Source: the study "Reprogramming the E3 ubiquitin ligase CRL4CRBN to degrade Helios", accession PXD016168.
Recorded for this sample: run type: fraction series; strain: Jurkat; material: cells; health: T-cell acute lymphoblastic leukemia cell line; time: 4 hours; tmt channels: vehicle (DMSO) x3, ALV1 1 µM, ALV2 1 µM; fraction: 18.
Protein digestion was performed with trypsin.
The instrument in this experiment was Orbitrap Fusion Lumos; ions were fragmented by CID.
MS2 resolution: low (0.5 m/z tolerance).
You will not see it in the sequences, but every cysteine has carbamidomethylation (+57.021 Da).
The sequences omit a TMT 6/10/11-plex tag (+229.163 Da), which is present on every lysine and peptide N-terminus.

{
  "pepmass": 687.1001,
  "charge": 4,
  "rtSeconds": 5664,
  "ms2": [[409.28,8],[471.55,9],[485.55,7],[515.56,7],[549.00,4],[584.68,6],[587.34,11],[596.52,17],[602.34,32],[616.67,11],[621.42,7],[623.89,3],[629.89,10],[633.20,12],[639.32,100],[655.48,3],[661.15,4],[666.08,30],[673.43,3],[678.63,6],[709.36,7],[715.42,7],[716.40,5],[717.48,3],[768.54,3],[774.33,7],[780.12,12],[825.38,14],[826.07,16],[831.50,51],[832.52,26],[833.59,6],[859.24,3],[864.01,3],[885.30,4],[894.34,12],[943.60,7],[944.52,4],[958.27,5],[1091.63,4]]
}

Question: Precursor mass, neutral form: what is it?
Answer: The m/z less the proton mass (1.00728), all multiplied by 4, is 2744.371 Da.

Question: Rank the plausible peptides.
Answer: KPTEDMCLTDHQPLPDFSR, probability 99%

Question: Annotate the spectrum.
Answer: 409.28 (y3), 621.42 (y5), 831.50 (y7), 549.00 (y9 2+), 859.24 (y14 2+), 587.34 (b1), 515.56 (b5 2+), 825.38 (b10 2+), 894.34 (b11 2+), 596.52 (b11 3+), 958.27 (b12 2+), 639.32 (b12 3+), 780.12 (b16 3+), 832.52 (y7 isotope)

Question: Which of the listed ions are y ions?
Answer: y3, y5, y7, y9 and y14.

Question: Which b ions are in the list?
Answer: b1, b5, b10, b11, b12 and b16.

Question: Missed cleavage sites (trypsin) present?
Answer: Missed cleavages: none.